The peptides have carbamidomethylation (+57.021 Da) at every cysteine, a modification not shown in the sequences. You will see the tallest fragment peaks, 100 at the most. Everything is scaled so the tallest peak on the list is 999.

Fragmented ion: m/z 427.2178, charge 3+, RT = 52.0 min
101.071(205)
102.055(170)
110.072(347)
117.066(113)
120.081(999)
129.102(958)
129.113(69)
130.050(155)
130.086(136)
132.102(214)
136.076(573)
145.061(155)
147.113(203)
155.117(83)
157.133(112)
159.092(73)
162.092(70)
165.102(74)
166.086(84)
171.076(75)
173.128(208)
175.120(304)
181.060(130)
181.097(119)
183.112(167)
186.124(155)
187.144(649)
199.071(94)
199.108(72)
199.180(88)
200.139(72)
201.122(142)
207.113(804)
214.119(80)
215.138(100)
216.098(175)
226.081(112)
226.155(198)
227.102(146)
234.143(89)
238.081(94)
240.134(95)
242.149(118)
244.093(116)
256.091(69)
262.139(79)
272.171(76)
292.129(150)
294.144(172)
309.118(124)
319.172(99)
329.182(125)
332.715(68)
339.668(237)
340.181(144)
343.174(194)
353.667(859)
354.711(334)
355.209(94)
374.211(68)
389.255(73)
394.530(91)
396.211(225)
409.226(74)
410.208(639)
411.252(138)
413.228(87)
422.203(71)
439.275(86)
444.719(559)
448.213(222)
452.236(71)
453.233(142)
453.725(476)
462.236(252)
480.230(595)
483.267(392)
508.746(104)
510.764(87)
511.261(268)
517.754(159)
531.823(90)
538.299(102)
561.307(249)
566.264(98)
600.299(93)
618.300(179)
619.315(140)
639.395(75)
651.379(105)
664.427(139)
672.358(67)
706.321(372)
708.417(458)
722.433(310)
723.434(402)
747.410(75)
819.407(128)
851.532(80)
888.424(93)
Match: ADRHPELSQNL
Reliability: 0.99
Mods: none
Bond coverage: 7 of 10
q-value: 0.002
Protein's organism: Mus musculus
Precursor neutral mass: 1278.632 Da
Cleavage: one end was not made by the enzyme
Annotated peaks:
101.071	imm Q
102.055	imm E
110.072	imm H
129.113	imm R
132.102	y1+
329.182	internal LSQ
343.174	b3+
353.667	b6++
410.208	b7++
444.719	b8-H2O++
452.236	a4+
453.725	b8++
480.230	b4+
508.746	b9-H2O++
517.754	b9++
566.264	b10-NH3++
706.321	b6+
819.407	b7+
888.424	b8-H2O+

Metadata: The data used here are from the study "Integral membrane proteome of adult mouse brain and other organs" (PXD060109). Biological source: Mus musculus. Recorded for this sample: genotype: wild type; material: spleen; extract: integral membrane fraction (carbonate-extracted); time: adult. Protein cleavage by trypsin.